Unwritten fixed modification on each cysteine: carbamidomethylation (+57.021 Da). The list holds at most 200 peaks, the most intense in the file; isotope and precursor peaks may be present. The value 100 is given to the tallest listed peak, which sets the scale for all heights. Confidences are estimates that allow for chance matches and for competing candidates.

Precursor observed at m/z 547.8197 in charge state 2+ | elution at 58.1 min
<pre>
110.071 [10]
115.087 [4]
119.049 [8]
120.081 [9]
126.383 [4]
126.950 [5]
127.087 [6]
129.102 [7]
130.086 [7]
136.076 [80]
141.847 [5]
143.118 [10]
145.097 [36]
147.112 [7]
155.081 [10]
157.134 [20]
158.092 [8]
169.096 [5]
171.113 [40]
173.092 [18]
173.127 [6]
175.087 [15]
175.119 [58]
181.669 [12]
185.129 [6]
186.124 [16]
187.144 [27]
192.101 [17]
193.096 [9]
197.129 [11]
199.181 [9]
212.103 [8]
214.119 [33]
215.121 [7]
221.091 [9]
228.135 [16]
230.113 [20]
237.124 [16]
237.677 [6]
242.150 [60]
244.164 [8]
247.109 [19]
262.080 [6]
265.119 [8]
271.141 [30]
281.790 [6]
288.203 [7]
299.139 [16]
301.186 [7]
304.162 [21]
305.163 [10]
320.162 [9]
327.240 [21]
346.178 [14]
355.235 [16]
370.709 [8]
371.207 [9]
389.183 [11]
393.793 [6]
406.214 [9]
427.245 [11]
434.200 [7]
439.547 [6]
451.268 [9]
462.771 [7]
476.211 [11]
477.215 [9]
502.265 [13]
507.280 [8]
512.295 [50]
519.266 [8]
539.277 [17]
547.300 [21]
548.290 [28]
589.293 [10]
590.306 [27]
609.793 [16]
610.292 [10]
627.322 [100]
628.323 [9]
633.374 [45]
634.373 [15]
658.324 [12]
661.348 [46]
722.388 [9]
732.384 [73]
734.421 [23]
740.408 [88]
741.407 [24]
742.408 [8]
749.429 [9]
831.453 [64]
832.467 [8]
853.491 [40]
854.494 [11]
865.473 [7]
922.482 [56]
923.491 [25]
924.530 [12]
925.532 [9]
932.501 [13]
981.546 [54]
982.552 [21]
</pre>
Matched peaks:
y1 +R 175.119
y4 +TVH 512.295
y5 +D 627.322
y6 +I 740.408
y6++ 370.709
y7 +L 853.491
y7++ 427.245
y8 +A 924.530
y8++ 462.771
y9 +G 981.546
b2 +IG 171.113
b3 +A 242.150
b4 +L 355.235
y1-NH3 158.092
a2 143.118
a4 327.240
Imm-H 110.071
y5 isotope 628.323
y6 isotope 741.407
y6 2nd isotope 742.408
y7 isotope 854.494
y8 isotope 925.532
y9 isotope 982.552
Candidate: IGALIDTVHR
Estimated confidence: firm, 99%
Molecular formula: C48H83N15O14; Calculated monoisotopic mass: 1093.6244 Da; Precursor mass error: +0.4 ppm; Explained intensity: 35%; Cleavages seen: 7 of 9; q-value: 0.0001
Likely interfering peptide: YTVAAACALR (2+), giving b2 265.119, y2 288.203, y5 590.306, y6 661.348, y7 732.384, y8 831.453, y9 932.501

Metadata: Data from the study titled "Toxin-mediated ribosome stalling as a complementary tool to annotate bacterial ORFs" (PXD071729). Species sampled: Mycobacterium tuberculosis H37Rv. Protease for the digest: trypsin. The instrument in this experiment was Orbitrap Eclipse.